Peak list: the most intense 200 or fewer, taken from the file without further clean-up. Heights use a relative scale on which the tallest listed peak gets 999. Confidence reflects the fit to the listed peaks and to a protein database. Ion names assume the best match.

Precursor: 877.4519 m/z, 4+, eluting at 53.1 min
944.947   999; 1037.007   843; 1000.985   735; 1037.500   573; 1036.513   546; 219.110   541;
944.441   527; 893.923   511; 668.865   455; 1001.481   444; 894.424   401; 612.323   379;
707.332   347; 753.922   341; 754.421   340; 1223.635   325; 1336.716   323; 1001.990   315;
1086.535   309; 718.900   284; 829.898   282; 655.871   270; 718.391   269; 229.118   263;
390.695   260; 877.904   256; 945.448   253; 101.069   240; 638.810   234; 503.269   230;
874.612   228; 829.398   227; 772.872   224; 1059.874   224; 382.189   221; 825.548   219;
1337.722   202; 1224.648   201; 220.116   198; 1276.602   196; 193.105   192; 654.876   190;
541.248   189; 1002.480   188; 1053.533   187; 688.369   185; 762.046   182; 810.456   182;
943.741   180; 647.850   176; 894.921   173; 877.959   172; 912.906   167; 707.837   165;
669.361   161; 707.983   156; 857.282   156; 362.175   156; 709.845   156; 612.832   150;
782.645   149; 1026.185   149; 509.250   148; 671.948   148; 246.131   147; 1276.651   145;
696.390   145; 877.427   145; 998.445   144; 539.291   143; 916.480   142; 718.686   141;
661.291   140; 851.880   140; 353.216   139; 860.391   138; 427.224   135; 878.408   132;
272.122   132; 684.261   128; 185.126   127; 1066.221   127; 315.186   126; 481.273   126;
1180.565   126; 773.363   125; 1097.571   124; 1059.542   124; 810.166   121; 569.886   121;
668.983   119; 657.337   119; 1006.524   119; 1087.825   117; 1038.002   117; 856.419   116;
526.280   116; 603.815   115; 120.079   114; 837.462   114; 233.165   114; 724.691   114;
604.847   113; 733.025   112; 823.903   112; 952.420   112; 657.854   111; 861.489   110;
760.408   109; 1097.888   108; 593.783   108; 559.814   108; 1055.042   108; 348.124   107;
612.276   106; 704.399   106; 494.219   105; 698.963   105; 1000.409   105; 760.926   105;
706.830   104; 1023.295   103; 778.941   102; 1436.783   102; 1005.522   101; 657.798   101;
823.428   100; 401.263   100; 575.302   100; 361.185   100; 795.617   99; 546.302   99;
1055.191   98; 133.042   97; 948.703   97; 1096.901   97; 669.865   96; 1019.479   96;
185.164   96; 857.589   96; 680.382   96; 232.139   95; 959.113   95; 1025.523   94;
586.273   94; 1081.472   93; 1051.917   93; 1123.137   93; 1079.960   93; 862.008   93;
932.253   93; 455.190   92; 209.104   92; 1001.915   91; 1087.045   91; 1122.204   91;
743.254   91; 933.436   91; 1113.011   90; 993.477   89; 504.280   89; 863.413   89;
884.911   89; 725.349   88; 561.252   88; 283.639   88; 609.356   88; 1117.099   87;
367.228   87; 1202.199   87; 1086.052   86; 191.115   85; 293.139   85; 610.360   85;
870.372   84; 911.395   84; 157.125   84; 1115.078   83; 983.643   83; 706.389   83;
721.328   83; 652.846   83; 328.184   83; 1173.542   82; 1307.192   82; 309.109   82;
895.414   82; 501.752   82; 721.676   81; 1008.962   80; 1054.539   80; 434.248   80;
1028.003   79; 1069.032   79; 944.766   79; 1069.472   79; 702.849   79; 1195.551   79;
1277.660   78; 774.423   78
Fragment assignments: y17++ iso1 = 944.947 | y19++ iso1 = 1037.007 | y18++ = 1000.985 | y19++ iso2 = 1037.500 | y19++ = 1036.513 | b2 = 219.110 | y17++ = 944.441 | y16++ = 893.923 | b13++ = 668.865 | y18++ iso1 = 1001.481 | y16++ iso1 = 894.424 | b12++ = 612.323 | y13++ = 707.332 | b15++ = 753.922 | b15++ iso1 = 754.421 | b12 = 1223.635 | b13 = 1336.716 | y18++ iso2 = 1001.990 | y15++ iso1 = 829.898 | b14++ = 718.391 | y17++ iso2 = 945.448 | y12++ = 638.810 | y15++ = 829.398 | y14++ = 772.872 | int LMH = 382.189 | b13 iso1 = 1337.722 | b12 iso1 = 1224.648 | y12 = 1276.602 | y21+++ = 762.046 | b16++ = 810.456 | y16++ iso2 = 894.921 | y13++ iso1 = 707.837 | b13++ iso1 = 669.361 | y28+++ = 1006.524 | y19++ iso3 = 1038.002 | immonium F = 120.079 | b8 = 837.462 | y8 = 952.420 | y3 = 361.185 | immonium C(cam) = 133.042 | y31+++ = 1096.901 | b13++ iso2 = 669.865 | y2 = 232.139 | y29+++ = 1025.523 | y16-H2O++ = 884.911 | y20++ = 1086.052 | a2 = 191.115 | int DLV = 328.184 | y16++ iso3 = 895.414 | y19-NH3++ = 1028.003
Interpretation: AFLTGPHISLADLVAITELMHPVGAGC(+57.02)QVFEGR
Conf.: 90%
Could also be: none
Mods: carbamidomethylation on C27
Formula: C157H248N42O45S2
Theoretical neutral mass: 3505.7850 Da
Mass error: -1.9 ppm
Share of listed intensity explained: 43%
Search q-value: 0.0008
Precursor neutral mass: 3505.778 Da
Order not fixed by the main ion series: A1-F2, L3-T4, P6-I8, S9-D12, P22-A25, G26-F30, G32-R33

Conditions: The sample material stems from Homo sapiens. The sample: strain: HepaRG; material: differentiated HepaRG cells; genotype: vector control. The protease used was trypsin. Data were collected on 6550 iFunnel Q-TOF LC/MS.